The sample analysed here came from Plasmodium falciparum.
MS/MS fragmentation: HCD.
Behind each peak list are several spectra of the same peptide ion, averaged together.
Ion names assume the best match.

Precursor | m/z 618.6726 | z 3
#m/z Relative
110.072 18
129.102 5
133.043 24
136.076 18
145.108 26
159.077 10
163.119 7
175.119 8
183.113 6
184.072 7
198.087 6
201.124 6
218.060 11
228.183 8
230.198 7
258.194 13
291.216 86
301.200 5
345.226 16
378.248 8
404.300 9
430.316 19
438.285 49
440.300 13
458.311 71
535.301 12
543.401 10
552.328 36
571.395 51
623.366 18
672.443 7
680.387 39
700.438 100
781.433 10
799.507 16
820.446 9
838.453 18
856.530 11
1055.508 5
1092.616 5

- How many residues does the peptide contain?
  Length: 15 residues.

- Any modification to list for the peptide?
  Yes - an iTRAQ 4-plex tag on the N-terminus, carbamidomethylation on C8 and an iTRAQ 4-plex tag on K15.

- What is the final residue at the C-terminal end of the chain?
  Lysine (K).

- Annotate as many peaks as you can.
  - 291.216: y1
- 438.285: y2
- 552.328: y3
- 623.366: y4
- 680.387: y5
- 781.433: y6
- 838.453: y7
- 1055.508: y9
- 258.194: b1
- 345.226: b2
- 458.311: b3
- 571.395: b4
- 700.438: b5
- 799.507: b6
- 856.530: b7
- 535.301: y3-NH3
- 820.446: y7-H2O
- 440.300: b3-H2O
- 230.198: a1
- 430.316: a3
- 543.401: a4
- 672.443: a5
- 159.077: internal GT
- 183.113: internal SL-H2O
- 201.124: internal SL
- 218.060: internal GC(+57.02)
- 133.043: Imm-C(cam)
- 145.108: tag ion

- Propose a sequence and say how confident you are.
  (+144.10)-LSLLEVGC(+57.02)GTGANFK(+144.10)
Confidence in the match: 99%